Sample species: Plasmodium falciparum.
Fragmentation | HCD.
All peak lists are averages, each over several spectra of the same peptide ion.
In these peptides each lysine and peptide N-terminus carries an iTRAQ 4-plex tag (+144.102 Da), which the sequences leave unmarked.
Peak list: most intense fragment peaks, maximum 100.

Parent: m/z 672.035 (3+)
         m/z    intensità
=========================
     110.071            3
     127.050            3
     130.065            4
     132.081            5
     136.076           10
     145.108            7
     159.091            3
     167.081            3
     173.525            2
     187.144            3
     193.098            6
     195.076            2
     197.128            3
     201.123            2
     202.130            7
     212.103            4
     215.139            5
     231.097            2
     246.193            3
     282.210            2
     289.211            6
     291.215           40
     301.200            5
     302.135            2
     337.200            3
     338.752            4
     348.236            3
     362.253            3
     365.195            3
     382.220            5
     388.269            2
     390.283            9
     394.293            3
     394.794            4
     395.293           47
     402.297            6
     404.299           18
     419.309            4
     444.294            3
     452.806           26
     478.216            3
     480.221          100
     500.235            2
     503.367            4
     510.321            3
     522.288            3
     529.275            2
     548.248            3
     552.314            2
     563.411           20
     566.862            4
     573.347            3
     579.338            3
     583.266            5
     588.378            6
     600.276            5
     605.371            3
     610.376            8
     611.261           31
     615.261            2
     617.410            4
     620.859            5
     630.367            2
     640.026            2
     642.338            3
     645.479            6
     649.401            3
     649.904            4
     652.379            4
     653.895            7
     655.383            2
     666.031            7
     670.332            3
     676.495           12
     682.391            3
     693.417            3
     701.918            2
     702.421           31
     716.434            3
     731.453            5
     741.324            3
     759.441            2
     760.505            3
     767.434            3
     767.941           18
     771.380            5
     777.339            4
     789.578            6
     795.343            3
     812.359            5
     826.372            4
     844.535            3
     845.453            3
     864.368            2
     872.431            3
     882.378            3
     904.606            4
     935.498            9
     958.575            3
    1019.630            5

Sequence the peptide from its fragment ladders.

At charge 3+, a precursor m/z of 672.035 gives a neutral mass of 2013.083 Da.

The y-ion series, read from the C-terminus, with a start of 19.018 (water plus a proton):
y1 291.215: +272.197 = K(+144.10)
y2 563.411: +272.196 = K(+144.10)
y3 676.495: +113.084 = L/I
y4 789.578: +113.083 = L/I
y5 904.606: +115.028 = D
y6 1019.630: +115.024 = D
Last y ion to MH+: 994.46 = residues not identified by this step

For the b series, read from the N-terminus and start from a proton (1.007):
b1 202.130: +201.123 = G with the terminal +144.10
b2 365.195: +163.065 = Y
b3 480.221: +115.026 = D
b4 611.261: +131.040 = M
b6 795.343: +184.082 = tentatively P + S, order unknown
b7 882.378: +87.035 = S

Joining the ladders at b 882.378 and y 1019.630: 113.09 = L/I

That gives GYDM[gap 184.082]SLDDLLKK; these steps do not settle the rest. Leu and Ile weigh the same, so both are written L.

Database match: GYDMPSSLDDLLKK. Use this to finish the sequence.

184.082: PS, 184.085 by calculation
Total: 2013.082 Da calculated, 2013.083 Da from the precursor.

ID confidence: 99%
Annotated peaks:
480.221: b3+
395.293: y4++
291.215: y1+
611.261: b4+
702.421: y10++
452.806: y5++
563.411: y2+
767.941: y11++
676.495: y3+
136.076: imm. Y
610.376: y8++
145.108: tag ion
653.895: y9++
666.031: precursor-H2O+++
202.130: b1+
789.578: y4+
583.266: a4+
1019.630: y6+
904.606: y5+
566.862: y7++
338.752: y3++
777.339: b6-H2O+
510.321: y6++
795.343: b6+
365.195: b2+
882.378: b7+
693.417: y10-H2O++
337.200: a2+
444.294: y5-NH3++
500.235: internal PSSLD
864.368: b7-H2O+
615.261: internal PSSLDD
201.123: internal SL
282.210: y2++